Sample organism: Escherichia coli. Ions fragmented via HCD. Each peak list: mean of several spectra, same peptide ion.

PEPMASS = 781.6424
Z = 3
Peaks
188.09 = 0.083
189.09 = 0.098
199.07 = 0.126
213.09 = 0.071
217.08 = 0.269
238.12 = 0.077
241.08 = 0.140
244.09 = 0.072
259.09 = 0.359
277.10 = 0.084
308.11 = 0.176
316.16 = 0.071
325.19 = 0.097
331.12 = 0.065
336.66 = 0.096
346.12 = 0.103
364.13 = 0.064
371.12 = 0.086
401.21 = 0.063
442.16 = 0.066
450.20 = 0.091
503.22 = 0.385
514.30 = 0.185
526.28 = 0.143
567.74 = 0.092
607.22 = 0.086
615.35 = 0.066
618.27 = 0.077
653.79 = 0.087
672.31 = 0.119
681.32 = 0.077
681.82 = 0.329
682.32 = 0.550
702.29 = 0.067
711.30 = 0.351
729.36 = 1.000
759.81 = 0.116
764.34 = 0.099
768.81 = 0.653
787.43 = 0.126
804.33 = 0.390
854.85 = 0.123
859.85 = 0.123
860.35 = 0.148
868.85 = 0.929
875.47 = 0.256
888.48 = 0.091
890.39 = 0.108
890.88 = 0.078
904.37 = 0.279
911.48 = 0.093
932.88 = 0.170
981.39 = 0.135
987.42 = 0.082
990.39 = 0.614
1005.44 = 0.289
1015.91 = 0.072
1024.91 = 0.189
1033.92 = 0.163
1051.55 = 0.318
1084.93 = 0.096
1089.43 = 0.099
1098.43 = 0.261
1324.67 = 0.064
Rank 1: ERRDDFAN[+0.9840]ETADDAEAGDSEE
How sure: 0.99
Chemical formula: C91H135N27O46; Calculated mass: 2341.9055 Da; Share of listed intensity explained: 60%; Bond coverage: 14 of 20; Species: Escherichia coli
Peak annotations: 277.10 -> y2; 364.13 -> y3; 607.22 -> y6; 672.31 -> b5; 336.66 -> b5(2+); 1005.44 -> b8; 503.22 -> b8(2+); 567.74 -> b9(2+); 618.27 -> b10(2+); 653.79 -> b11(2+); 711.30 -> b12(2+); 768.81 -> b13(2+); 804.33 -> b14(2+); 868.85 -> b15(2+); 904.37 -> b16(2+); 932.88 -> b17(2+); 990.39 -> b18(2+); 1033.92 -> b19(2+); 1098.43 -> b20(2+); 259.09 -> y2-H2O; 346.12 -> y3-H2O; 987.42 -> b8-H2O; 702.29 -> b12-H2O(2+); 759.81 -> b13-H2O(2+); 859.85 -> b15-H2O(2+); 981.39 -> b18-H2O(2+); 1024.91 -> b19-H2O(2+); 1089.43 -> b20-H2O(2+); 189.09 -> int. SE-CO; 199.07 -> int. SE-H2O; 217.08 -> int. SE; 244.09 -> int. AGD; 331.12 -> int. AGDS; 860.35 -> b15-H2O(2+) 13C